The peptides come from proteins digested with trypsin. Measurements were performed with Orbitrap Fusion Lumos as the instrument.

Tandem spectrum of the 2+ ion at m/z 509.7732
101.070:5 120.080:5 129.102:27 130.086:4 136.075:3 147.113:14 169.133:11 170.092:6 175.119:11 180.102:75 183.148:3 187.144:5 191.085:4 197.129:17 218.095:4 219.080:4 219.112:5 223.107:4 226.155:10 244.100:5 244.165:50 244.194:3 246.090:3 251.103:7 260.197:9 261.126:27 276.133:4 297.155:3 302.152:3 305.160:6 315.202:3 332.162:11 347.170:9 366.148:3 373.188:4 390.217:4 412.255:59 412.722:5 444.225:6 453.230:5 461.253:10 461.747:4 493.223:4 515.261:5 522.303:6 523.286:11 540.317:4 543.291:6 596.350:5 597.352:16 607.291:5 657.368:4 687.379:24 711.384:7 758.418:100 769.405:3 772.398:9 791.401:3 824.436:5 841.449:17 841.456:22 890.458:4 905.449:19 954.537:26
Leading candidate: LM[Oxidation]AFQPAPK, 99%
PTMs: oxidation on M2
Formula: C47H75N11O12S
Monoisotopic mass: 1017.5317 Da
Mass error: +0.1 ppm
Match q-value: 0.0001
Stretches of unproven order: none
Matched peaks: y7 at 758.418, y4 at 412.255, y2 at 244.165, y1-H2O at 129.102, b2 at 261.126, y6 at 687.379, y8-CH4SO at 841.456, y8 at 905.449, b2-CH4SO at 197.129, y1 at 147.113, y5-NH3 at 523.286, b3 at 332.162, y2-H2O at 226.155, internal AFQ at 347.170, b7-CH4SO at 711.384, internal AFQP at 444.225, b5-CH4SO at 543.291, y8^2 at 453.230, immonium Q at 101.070, immonium F at 120.080, b5 at 607.291, internal AF at 219.112, y1-NH3 at 130.086, internal M[Oxidation]A-CO at 191.085, internal FQ at 276.133, internal FQP at 373.188, y5 at 540.317, internal M[Oxidation]A at 219.080, y3 at 315.202, internal QPA at 297.155, internal M[Oxidation]AF at 366.148